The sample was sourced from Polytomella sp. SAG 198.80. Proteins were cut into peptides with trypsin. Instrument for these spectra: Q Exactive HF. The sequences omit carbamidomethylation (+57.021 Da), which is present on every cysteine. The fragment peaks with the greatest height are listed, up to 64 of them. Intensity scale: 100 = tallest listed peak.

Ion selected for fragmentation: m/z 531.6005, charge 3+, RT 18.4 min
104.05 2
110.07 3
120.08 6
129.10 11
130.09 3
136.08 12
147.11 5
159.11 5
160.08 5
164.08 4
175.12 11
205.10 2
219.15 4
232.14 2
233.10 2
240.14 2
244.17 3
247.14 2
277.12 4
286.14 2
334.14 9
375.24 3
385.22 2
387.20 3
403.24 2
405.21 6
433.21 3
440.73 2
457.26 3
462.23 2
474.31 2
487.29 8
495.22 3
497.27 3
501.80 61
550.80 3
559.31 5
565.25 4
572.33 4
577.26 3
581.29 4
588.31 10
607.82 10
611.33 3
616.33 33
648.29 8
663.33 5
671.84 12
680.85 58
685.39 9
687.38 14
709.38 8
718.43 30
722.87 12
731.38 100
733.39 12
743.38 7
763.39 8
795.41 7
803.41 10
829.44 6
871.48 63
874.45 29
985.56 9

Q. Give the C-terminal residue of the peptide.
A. R, arginine.

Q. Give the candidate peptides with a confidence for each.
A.
1. MTENDGARPFVLSR	0.99

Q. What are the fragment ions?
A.
* 175.12 = y1
* 375.24 = y3
* 474.31 = y4
* 718.43 = y6
* 501.80 = y9++
* 559.31 = y10++
* 616.33 = y11++
* 680.85 = y12++
* 731.38 = y13++
* 233.10 = b2
* 985.56 = y9-NH3
* 550.80 = y10-NH3++
* 607.82 = y11-NH3++
* 671.84 = y12-H2O++
* 722.87 = y13-NH3++
* 205.10 = a2
* 334.14 = a3
* 219.15 = FV-CO internal
* 247.14 = FV internal
* 104.05 = Imm-M
* 120.08 = Imm-F

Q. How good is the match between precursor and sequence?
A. The expected m/z is 531.5998, making the error +1.3 ppm.

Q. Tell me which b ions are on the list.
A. b2.

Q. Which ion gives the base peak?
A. It is y13++ at m/z 731.38: the last 13 residues (TENDGARPFVLSR), charge 2+.